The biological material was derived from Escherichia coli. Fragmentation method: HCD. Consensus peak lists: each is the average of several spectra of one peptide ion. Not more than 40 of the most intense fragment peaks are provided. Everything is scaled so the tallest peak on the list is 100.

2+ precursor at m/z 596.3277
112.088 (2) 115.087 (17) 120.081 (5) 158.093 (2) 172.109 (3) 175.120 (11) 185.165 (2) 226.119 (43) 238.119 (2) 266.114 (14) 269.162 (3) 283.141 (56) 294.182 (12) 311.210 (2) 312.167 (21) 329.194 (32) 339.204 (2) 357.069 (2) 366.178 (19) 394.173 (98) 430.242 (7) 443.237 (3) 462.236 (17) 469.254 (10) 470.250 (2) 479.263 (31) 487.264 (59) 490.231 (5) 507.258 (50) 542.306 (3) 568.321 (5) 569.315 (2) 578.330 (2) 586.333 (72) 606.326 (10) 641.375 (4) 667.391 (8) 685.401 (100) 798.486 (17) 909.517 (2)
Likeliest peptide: Q[Gln->pyro-Glu]GPQIVVGTPGR
Confidence in the match: very high, 99%
PTMs: cyclisation to pyroglutamate on Q1
Protein: ATP-dependent RNA helicase DeaD (deaD, P0A9P6)
Taxon: Escherichia coli
Order not shown by the fragments: Q1-P3, P10-G11
Peak annotations:
mz,ion
175.120,y1
329.194,y3
430.242,y4
487.264,y5
586.333,y6
685.401,y7
798.486,y8
266.114,b3
394.173,b4
507.258,b5
606.326,b6
158.093,y1-NH3
312.167,y3-NH3
469.254,y5-H2O
568.321,y6-H2O
667.391,y7-H2O
909.517,y9-NH3
490.231,b5-NH3
238.119,a3
366.178,a4
479.263,a5
578.330,a6
226.119,internal PQ
283.141,internal GPQ
339.204,internal PQI
112.088,immonium R-NH3
470.250,y5-H2O isotope
569.315,y6-H2O isotope